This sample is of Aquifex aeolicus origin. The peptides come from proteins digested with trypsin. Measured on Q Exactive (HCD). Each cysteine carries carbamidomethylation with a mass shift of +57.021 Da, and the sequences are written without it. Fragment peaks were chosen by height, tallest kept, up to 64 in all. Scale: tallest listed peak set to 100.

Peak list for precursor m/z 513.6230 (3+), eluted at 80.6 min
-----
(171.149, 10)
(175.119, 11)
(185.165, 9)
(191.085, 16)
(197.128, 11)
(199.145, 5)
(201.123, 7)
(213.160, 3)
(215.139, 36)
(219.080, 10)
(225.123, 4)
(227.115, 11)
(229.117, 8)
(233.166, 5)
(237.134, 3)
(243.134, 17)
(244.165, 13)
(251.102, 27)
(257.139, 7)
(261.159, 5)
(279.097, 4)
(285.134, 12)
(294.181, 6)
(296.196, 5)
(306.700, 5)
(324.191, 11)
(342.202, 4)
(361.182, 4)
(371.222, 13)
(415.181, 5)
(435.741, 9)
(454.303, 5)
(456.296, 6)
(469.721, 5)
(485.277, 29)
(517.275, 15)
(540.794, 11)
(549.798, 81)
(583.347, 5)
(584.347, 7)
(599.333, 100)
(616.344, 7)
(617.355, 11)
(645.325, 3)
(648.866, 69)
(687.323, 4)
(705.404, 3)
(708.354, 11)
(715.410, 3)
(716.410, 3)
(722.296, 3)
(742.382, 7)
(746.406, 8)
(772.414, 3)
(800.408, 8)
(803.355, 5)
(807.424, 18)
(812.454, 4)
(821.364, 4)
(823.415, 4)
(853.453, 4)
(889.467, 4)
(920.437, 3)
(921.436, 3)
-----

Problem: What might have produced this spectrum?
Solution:
* ELVVEVEERPIAR (99%)

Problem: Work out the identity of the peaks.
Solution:
m/z 175.119: y1
m/z 456.296: y4
m/z 306.700: y5^2+
m/z 371.222: y6^2+
m/z 435.741: y7^2+
m/z 485.277: y8^2+
m/z 549.798: y9^2+
m/z 599.333: y10^2+
m/z 648.866: y11^2+
m/z 705.404: y12^2+
m/z 243.134: b2
m/z 342.202: b3
m/z 853.453: y7-NH3
m/z 540.794: y9-H2O^2+
m/z 225.123: b2-H2O
m/z 324.191: b3-H2O
m/z 215.139: a2
m/z 171.149: VV-CO internal
m/z 185.165: LV-CO internal
m/z 199.145: VV internal
m/z 201.123: VE-CO internal
m/z 213.160: LV internal
m/z 229.117: VE internal

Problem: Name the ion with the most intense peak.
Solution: m/z 599.333 corresponds to y10^2+, i.e. the last 10 residues (VEVEERPIAR), charge 2+.

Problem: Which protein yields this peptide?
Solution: Probable branched-chain-amino-acid aminotransferase (ilvE, O67733), residues 233 to 245.